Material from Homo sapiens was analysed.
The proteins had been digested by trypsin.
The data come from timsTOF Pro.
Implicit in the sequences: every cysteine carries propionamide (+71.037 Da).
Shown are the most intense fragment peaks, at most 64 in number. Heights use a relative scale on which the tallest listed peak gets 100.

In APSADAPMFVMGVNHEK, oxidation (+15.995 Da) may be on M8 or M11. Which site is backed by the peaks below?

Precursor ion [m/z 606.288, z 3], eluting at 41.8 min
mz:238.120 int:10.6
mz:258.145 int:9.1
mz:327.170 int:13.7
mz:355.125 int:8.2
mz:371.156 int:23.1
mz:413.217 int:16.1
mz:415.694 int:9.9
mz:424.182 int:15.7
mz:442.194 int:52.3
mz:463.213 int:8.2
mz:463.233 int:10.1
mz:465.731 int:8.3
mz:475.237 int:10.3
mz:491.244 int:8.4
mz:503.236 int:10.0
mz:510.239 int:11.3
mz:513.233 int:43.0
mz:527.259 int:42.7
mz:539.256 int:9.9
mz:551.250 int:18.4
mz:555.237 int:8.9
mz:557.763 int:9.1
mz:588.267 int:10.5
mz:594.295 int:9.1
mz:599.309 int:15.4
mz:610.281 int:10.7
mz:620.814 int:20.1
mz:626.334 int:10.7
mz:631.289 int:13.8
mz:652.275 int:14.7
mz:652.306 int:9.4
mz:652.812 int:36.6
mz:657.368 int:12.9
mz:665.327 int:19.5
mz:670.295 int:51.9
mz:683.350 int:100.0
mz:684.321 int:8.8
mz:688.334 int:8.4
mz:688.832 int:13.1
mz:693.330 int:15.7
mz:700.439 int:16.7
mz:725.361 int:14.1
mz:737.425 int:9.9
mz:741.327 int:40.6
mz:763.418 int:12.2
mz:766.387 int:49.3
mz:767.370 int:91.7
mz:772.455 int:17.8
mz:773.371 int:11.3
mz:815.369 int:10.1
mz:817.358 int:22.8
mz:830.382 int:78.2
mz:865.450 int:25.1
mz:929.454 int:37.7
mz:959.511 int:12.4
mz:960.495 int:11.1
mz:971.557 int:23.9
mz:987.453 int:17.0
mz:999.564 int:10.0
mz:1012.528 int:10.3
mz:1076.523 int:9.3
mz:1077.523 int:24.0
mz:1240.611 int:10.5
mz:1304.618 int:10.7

Putting the modification on M11 matches b8 at 741.327, y7 at 830.382 and y8 at 929.454; putting it on M8 does not. The site is M11, that is, APSADAPMFVM[Oxidation]GVNHEK.

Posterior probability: 95%
Fragment ions: 413.217 [y3], 527.259 [y4], 626.334 [y5], 683.350 [y6], 830.382 [y7], 415.694 [y7^2], 929.454 [y8], 1076.523 [y9], 1304.618 [y11], 652.812 [y11^2], 688.334 [y12^2], 327.170 [b4], 442.194 [b5], 513.233 [b6], 610.281 [b7], 741.327 [b8], 987.453 [b10], 258.145 [y2-18], 510.239 [y4-17], 766.387 [y7-64], 865.450 [y8-64], 1012.528 [y9-64], 1240.611 [y11-64], 620.814 [y11-64^2], 238.120 [b3-18], 424.182 [b5-18], 371.156 [int. PSAD], 475.237 [int. PMFV], 688.832 [y12^2 13C]